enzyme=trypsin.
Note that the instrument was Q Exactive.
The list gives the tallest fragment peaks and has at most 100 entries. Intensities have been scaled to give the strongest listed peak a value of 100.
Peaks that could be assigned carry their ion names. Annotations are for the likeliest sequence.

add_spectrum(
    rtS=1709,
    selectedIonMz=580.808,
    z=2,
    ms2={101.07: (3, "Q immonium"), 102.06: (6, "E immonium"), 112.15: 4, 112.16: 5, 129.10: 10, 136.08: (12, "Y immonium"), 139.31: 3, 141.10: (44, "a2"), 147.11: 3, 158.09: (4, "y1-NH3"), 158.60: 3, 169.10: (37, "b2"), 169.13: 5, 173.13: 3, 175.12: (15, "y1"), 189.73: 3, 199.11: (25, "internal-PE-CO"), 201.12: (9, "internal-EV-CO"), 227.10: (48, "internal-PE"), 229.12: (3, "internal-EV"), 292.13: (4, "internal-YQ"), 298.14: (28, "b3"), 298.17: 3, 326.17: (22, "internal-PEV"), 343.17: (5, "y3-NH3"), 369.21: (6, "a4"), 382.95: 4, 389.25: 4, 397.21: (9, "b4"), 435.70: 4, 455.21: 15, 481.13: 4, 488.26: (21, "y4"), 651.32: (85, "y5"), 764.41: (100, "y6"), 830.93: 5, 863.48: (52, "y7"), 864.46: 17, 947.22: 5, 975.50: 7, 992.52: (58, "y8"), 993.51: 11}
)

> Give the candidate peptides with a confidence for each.
APEVIYQQGR
Assignment confidence: secure
Competing matches: none found

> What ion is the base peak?
The ion at m/z 764.41 is y6, corresponding to the last 6 residues (IYQQGR), charge 1+.

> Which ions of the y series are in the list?
y1, y4, y5, y6, y7 and y8.

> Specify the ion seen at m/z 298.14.
Assignment for m/z 298.14: b3, i.e. the first 3 residues (APE), charge 1+.